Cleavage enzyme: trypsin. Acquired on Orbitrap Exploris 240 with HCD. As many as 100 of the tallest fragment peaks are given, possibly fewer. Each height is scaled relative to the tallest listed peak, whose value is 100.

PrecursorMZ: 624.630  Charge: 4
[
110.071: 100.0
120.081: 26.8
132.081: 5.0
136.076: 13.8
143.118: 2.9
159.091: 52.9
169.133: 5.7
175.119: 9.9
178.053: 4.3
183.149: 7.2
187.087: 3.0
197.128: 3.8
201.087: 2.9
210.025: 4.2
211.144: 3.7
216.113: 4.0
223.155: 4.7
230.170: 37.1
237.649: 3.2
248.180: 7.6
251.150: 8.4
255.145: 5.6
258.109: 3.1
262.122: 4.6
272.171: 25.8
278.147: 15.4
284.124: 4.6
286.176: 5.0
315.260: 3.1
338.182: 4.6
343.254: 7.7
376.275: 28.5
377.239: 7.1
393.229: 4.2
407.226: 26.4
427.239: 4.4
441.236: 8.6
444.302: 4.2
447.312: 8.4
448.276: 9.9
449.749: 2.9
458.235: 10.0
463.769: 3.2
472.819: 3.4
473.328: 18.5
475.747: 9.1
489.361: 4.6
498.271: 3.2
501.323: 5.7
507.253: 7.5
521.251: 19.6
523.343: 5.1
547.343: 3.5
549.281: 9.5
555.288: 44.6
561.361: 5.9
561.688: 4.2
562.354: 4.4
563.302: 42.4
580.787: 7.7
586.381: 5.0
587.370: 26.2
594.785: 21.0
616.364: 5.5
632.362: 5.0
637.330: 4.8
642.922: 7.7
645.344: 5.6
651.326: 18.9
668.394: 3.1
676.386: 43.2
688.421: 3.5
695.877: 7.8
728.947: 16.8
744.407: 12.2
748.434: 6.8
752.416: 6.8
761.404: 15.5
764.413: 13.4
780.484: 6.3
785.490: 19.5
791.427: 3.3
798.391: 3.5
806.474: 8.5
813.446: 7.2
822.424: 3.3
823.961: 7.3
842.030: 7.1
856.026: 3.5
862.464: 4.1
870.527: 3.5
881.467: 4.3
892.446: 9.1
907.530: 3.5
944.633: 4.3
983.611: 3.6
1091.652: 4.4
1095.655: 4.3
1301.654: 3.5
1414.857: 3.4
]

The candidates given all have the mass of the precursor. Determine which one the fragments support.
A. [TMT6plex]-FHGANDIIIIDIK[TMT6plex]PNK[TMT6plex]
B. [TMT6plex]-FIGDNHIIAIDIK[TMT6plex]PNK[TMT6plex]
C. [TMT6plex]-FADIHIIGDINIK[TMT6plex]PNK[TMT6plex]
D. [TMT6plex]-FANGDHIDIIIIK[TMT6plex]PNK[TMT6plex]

The answer is [TMT6plex]-FADIHIIGDINIK[TMT6plex]PNK[TMT6plex], option C.

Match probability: 98%
Peak identities: 110.071 imm. H, 120.081 imm. F, 230.170 whole tag, 376.275 y1, 377.239 b1, 407.226 b5^2+, 448.276 b2, 463.769 b6^2+, 472.819 y4^2+, 561.688 y11^3+, 563.302 b3, 586.381 y6^2+, 587.370 y3, 642.922 y7^2+, 676.386 b4, 728.947 y9^2+, 785.490 y10^2+, 813.446 b5, 842.030 y11^2+, 944.633 y4